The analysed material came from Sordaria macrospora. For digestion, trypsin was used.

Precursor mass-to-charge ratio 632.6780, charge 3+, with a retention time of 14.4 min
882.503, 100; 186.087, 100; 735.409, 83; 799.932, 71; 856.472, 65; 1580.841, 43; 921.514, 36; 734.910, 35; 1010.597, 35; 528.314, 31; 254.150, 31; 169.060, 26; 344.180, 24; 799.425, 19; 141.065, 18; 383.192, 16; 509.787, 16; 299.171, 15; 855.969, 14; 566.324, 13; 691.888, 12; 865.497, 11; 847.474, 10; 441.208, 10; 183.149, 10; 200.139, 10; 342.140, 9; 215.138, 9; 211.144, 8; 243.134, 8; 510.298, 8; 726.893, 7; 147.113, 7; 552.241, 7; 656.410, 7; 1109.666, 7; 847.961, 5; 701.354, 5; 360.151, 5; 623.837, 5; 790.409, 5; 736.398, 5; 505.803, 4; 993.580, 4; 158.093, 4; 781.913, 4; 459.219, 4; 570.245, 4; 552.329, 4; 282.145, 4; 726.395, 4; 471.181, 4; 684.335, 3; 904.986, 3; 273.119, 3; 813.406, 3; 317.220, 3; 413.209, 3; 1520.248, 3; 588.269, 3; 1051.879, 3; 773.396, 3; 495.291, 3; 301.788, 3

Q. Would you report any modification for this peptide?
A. Nope.

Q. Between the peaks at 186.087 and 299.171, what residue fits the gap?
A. With a residue mass of 113.084, leucine or isoleucine (L/I) matches the gap of 113.084.

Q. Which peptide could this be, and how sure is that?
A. ANLESGNTVKPEKPNGIK
How sure: very high

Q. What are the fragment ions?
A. 147.113 = y1 | 317.220 = y3 | 528.314 = y5 | 656.410 = y6 | 882.503 = y8 | 1010.597 = y9 | 505.803 = y9++ | 1109.666 = y10 | 734.910 = y14++ | 799.425 = y15++ | 855.969 = y16++ | 186.087 = b2 | 299.171 = b3 | 790.409 = b15++ | 993.580 = y9-NH3 | 726.395 = y14-NH3++ | 169.060 = b2-NH3 | 282.145 = b3-NH3 | 158.093 = a2 | 215.138 = internal LE-CO | 243.134 = internal LE | 273.119 = internal GNT | 360.151 = internal SGNT

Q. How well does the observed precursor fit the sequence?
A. With a calculated m/z of 632.6777, the error comes to +0.5 ppm.

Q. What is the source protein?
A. UDP-N-acetylglucosamine diphosphorylase (SMACR_12608, A0A8S9A7S6), residues 371 to 388.

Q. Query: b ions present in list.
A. b2, b3 and b15.